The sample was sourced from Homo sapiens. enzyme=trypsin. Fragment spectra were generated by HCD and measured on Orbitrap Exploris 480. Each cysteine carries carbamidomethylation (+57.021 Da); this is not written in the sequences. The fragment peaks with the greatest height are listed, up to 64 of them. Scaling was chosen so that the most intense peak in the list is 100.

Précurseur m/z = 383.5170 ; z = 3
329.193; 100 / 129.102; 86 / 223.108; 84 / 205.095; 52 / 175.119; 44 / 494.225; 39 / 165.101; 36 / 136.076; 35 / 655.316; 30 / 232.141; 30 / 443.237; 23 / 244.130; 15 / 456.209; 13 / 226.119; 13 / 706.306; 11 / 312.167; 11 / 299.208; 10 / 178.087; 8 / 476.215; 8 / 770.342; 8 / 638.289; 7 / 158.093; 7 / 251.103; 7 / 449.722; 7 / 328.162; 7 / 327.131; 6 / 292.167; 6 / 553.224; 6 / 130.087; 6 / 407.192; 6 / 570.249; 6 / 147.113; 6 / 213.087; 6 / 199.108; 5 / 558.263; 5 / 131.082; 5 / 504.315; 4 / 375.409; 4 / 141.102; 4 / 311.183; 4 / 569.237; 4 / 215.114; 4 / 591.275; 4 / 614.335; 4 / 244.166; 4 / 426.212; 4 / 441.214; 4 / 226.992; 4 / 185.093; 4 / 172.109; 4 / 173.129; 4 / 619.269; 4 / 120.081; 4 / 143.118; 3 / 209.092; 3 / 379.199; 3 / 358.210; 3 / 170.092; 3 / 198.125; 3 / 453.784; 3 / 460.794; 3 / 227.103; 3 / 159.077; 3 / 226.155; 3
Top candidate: SYKDPDNPGR
Confidence: almost certain, 99%
PTMs: none | Mass error: +2.9 ppm | Bond coverage: 8 of 9 | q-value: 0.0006 | Precursor neutral mass: 1147.529 Da | Peptide ends: one end was not made by the enzyme | Residues the ladder does not order: S1-Y2
Labelled peaks:
  136.076 imm(Y)
  158.093 y1-NH3
  165.101 y3^2+
  175.119 y1
  185.093 int(DP-CO)
  213.087 int(DP)
  215.114 y2-NH3
  223.108 a2
  232.141 y2
  244.130 int(KD)
  251.103 b2
  292.167 int(YK)
  311.183 y3-H2O
  312.167 y3-NH3
  327.131 int(PDN)
  328.162 y6^2+
  329.193 y3
  379.199 b3
  407.192 int(YKD)
  426.212 y4-NH3
  441.214 y8-NH3^2+
  443.237 y4
  449.722 y8^2+
  456.209 int(KDPD)
  476.215 b4-H2O
  494.225 b4
  558.263 y5
  591.275 b5
  638.289 y6-NH3
  655.316 y6
  706.306 b6
  770.342 y7